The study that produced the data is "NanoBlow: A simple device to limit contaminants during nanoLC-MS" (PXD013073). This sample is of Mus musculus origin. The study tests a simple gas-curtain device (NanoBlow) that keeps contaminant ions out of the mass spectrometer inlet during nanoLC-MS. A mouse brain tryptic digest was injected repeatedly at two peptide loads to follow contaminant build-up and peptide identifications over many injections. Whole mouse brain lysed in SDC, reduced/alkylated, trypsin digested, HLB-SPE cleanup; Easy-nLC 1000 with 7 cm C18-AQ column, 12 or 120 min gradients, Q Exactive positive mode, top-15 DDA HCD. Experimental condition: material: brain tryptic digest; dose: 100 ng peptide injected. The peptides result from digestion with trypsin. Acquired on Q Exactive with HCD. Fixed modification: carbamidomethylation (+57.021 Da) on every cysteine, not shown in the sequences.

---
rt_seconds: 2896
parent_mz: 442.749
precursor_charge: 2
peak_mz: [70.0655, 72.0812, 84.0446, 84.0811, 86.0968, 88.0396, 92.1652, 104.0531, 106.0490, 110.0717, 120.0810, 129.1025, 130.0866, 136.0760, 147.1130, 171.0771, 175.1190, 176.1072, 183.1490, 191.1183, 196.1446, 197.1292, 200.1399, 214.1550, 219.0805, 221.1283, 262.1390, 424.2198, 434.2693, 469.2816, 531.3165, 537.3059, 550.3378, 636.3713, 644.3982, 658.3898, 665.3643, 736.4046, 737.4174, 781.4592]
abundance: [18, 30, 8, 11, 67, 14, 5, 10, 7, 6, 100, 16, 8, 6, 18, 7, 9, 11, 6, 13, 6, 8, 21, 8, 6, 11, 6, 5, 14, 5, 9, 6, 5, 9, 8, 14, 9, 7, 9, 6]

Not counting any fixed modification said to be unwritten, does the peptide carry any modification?
No modifications to list.

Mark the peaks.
{"147.11": "y1", "424.22": "y3", "537.31": "y4", "636.37": "y5", "737.42": "y6", "129.10": "y1-H2O", "130.09": "y1-NH3", "221.13": "a2", "72.08": "immonium V", "84.08": "immonium K-NH3", "86.10": "immonium L/I", "120.08": "immonium F", "136.08": "immonium Y"}

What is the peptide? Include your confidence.
FTVLNYK 99%

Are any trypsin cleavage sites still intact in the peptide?
No missed sites.